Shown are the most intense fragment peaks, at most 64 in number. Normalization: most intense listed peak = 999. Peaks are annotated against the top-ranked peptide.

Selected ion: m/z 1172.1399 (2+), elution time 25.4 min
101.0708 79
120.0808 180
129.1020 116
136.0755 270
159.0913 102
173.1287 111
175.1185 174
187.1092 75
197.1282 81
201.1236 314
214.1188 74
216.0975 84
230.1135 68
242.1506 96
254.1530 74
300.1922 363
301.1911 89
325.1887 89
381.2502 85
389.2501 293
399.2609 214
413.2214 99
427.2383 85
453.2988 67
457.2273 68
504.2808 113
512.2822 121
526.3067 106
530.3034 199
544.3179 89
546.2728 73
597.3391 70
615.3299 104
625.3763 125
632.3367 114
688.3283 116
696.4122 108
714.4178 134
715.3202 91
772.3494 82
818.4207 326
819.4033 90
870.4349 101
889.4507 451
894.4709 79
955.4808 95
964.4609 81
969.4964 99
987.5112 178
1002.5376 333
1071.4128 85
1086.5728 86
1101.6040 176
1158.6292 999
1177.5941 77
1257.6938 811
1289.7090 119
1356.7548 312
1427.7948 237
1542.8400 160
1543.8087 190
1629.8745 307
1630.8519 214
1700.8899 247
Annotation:
mz,ion
1158.6292,y10
1257.6938,y11
889.4507,y7
300.1922,b3
1002.5376,y8
818.4207,y6
201.1236,b2
1356.7548,y12
1629.8745,y15
389.2501,y3
1700.8899,y16
1427.7948,y13
399.2609,b4
530.3034,b5
987.5112,b10
1101.6040,y9
175.1185,y1
1542.8400,y14
714.4178,b7
625.3763,b6-H2O
512.2822,b5-H2O
632.3367,y5
504.2808,y4
173.1287,a2
696.4122,b7-H2O
159.0913,immonium W
969.4964,b10-H2O
1086.5728,b11
381.2502,b4-H2O
101.0708,immonium Q
Best match: TVVVMLASDAVVGVIAWQDTLR [near certain, 99%]
Molecular formula: C105H175N27O31S
Calculated mass: 2342.2668 Da
Precursor mass error: -0.7 ppm
Explained intensity: 68%
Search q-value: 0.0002
Source protein: P-type Zn(2+) transporter (VC_1033, Q9KT72)
Residues: 572-593
Measured neutral mass: 2342.265 Da
Order not fixed by the main ion series: T1-V2, T20-L21

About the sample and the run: The sample was obtained from Vibrio cholerae O1 biovar El Tor str. N16961. Experimental condition: strain: N16961; material: membrane fraction; fraction: gel band 10. Proteins were proteolysed with trypsin. Instrument | Orbitrap Fusion Lumos.